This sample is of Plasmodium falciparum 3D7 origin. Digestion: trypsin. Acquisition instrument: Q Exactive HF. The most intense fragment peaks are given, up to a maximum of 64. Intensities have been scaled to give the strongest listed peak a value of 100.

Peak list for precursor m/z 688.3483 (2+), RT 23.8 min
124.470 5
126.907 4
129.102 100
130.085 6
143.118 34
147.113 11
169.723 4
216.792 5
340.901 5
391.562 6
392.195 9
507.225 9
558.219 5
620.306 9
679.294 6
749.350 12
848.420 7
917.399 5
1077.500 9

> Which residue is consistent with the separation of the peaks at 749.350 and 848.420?
A residue mass of 99.068, that of valine (V), matches the observed gap of 99.070.

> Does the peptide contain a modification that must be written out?
None.

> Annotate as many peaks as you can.
- y1-H2O+, 129.102
- y1-NH3+, 130.085
- a2+, 143.118
- y1+, 147.113
- y3+, 392.195
- y4+, 507.225
- y5+, 620.306
- y6+, 749.350
- y7+, 848.420
- y9+, 1077.500

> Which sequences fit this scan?
AVKNDVEIDNMK (99%)

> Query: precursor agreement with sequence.
The mass error is +0.5 ppm, as the calculated m/z is 688.3479.

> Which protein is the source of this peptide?
Aminopeptidase P (APP, A0A144A2H0), residues 473 to 484.

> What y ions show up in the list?
y1, y3, y4, y5, y6, y7 and y9.

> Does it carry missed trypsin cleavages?
1 missed, following K3.